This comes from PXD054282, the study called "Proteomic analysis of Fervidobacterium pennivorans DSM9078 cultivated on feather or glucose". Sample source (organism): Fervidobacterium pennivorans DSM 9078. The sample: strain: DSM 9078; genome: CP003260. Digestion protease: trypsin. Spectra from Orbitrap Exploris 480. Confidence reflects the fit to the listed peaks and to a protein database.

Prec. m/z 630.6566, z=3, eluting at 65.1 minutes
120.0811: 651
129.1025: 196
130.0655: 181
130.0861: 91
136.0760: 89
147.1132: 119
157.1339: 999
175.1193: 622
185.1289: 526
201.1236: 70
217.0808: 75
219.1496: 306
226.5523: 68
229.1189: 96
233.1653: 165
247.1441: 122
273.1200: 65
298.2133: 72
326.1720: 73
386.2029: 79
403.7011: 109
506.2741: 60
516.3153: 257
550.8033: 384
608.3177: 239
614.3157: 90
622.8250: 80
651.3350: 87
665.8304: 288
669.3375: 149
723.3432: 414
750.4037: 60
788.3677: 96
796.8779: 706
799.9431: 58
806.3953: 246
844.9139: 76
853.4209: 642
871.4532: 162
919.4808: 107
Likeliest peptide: AILFDDDFSVVHEARR, probable
Modifications: none | Chemical formula: C84H128N24O26 | Theoretical neutral mass: 1888.9432 Da | Precursor mass error: +2.5 ppm | Matched intensity: 66% | Cleavages seen: 7 of 15 | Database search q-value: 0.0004 | Protein: ATP:glycerol 3-phosphotransferase (Ferpe_0208, H9UA16) | Location: 14-29 | Protein's organism: Fervidobacterium pennivorans
Peak identities: {"120.0811": "imm(F)", "157.1339": "a(2)", "175.1193": "y(1)", "185.1289": "b(2)", "298.2133": "b(3)", "326.1720": "y(5)-NH3++", "550.8033": "y(9)++", "608.3177": "y(10)++", "651.3350": "y(5)-NH3", "665.8304": "y(11)++", "723.3432": "y(12)++", "750.4037": "y(6)-NH3", "788.3677": "y(13)-NH3++", "796.8779": "y(13)++", "844.9139": "y(14)-NH3++", "853.4209": "y(14)++"}